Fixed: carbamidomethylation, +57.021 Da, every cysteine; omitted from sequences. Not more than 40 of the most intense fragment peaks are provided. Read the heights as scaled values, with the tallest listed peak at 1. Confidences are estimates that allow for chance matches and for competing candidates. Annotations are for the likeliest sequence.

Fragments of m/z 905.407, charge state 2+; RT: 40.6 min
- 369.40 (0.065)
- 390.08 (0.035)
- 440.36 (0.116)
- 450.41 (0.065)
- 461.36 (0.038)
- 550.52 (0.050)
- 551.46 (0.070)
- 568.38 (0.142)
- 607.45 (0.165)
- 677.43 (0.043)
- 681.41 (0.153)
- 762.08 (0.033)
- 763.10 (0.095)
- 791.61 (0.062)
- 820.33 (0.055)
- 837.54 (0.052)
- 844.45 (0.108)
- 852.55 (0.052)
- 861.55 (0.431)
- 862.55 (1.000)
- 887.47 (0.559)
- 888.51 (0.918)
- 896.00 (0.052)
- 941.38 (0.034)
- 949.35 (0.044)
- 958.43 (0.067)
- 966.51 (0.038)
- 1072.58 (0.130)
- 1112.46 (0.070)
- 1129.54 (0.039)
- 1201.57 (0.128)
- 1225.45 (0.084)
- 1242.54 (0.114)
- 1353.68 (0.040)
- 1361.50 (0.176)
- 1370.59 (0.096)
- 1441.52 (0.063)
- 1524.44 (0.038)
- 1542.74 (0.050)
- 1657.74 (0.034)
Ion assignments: 369.40 -> y3 +TDK[Label:13C(6)]; 440.36 -> y4 +A; 568.38 -> y5 +Q; 681.41 -> y6 +I; 844.45 -> y7 +Y; 958.43 -> y8 +N; 1072.58 -> y9 +N; 1201.57 -> y10 +E; 1361.50 -> y11 +C; 763.10 -> y12 2+ +Y; 820.33 -> y13 2+ +D; 966.51 -> b8; 1129.54 -> b9 +Y; 1242.54 -> b10 +I; 1370.59 -> b11 +Q; 1441.52 -> b12 +A; 1542.74 -> b13 +T; 1657.74 -> b14 +D; 949.35 -> b8-NH3; 1112.46 -> b9-NH3; 1225.45 -> b10-NH3; 1353.68 -> b11-NH3
Candidates, best first:
1) VADYCENNYIQATDK[Label:13C(6)] (confidence 0.99)
Mods: a heavy SILAC label on K15
Calculated monoisotopic mass: 1808.7983 Da
Share of listed intensity explained: 34%
Backbone bonds with an ion: 13 of 14
Species: Mus musculus
Order not shown by the fragments: V1-A2

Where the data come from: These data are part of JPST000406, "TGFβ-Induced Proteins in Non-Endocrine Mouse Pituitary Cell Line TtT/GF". Sample organism: Mus musculus. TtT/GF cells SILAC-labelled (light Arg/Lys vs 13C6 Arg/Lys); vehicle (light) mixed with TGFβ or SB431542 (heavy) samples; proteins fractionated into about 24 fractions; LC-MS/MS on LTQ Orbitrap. Sample details: strain: TtT/GF; material: cultured cells; silac mix: vehicle (light) and SB431542 TGFβ receptor I inhibitor (heavy); fraction: fraction 2. The protein sample was treated with trypsin for digestion. Note that the instrument was LTQ Orbitrap. Fragment m/z values are accurate only to about 0.5.